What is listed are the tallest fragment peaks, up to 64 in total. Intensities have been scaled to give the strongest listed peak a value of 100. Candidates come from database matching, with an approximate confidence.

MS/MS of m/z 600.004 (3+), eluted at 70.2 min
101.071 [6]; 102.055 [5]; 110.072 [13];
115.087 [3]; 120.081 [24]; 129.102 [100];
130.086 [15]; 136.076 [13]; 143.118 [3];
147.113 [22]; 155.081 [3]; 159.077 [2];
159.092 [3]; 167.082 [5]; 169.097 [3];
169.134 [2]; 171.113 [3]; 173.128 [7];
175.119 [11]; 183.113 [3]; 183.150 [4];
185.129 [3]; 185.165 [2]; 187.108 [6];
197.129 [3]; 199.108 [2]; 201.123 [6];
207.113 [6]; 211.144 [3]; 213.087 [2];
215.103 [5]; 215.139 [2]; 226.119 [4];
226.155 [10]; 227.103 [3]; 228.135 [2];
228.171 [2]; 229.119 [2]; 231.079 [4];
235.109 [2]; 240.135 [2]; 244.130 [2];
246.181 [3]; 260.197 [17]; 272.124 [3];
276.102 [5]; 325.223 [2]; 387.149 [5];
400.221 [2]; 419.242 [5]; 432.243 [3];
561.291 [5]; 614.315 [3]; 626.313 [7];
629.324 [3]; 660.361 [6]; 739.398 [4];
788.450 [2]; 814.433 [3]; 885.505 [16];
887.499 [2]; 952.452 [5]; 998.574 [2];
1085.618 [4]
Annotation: 102.055 imm E, 129.102 y1-H2O, 130.086 y1-NH3, 147.113 y1, 211.144 b2-NH3, 228.171 b2, 260.197 y2, 272.124 internal GDV, 325.223 internal PKV, 387.149 internal GDVD, 400.221 b4, 432.243 y4, 561.291 y5, 614.315 b6, 626.313 internal PKVEGD, 660.361 y6, 788.450 y7, 885.505 y8, 998.574 y9, 1085.618 y10
Peptide call: VKGDVDVSLPKVEGDLK
Confidence in the match: 0.99
PTMs: none
Elemental formula: C79H136N20O27
Theoretical neutral mass: 1796.9884 Da
Matched intensity: 52%
From protein: Neuroblast differentiation-associated protein AHNAK (AHNAK, Q09666)
Residues the ladder does not order: V1-K2, G3-D4, V5-D6, G14-D15

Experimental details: Derived from Homo sapiens. Recorded for this sample: strain: ZR-75-1; material: cultured breast cancer cells; health: breast carcinoma cell line; method: label-free LC-MS/MS, Q Exactive. Proteins were proteolysed with trypsin. MS/MS fragmentation: HCD.